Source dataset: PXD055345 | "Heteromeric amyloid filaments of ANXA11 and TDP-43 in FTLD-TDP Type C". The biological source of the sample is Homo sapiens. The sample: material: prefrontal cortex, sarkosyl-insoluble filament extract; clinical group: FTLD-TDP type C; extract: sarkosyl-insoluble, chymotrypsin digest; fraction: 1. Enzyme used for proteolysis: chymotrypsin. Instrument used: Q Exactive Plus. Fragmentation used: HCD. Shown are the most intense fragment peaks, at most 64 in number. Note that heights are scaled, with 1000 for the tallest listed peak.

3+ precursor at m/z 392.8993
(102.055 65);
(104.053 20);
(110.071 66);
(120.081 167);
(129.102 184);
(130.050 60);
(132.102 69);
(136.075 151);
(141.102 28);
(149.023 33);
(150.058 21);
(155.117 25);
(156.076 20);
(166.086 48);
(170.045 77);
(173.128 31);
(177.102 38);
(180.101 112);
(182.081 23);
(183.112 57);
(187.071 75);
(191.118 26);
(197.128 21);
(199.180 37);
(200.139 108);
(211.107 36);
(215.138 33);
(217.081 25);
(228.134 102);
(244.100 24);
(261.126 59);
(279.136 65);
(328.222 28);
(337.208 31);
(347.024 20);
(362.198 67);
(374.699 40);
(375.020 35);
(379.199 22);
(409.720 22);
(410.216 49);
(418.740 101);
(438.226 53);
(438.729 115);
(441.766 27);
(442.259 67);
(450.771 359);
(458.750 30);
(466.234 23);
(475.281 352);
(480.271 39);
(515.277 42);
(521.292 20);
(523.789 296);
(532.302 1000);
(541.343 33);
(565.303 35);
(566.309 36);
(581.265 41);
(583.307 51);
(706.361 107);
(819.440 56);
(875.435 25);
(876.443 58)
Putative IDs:
1. INLITRQRY 0.80
2. INLLFSRRAS 0.15
The fragments do not clearly separate these candidates.
Fragment matches, assuming the first: y8(2+) = 532.302 | y7(2+) = 475.281 | y8-NH3(2+) = 523.789 | imm(Y) = 136.075 | a2 = 200.139 | y5-NH3 = 706.361 | b2 = 228.134 | y6(2+) = 418.740 | y5(2+) = 362.198 | y6-NH3 = 819.440 | b2-NH3 = 211.107 | int IT = 215.138 | int LIT = 328.222 | y1 = 182.081 | int IT-H2O = 197.128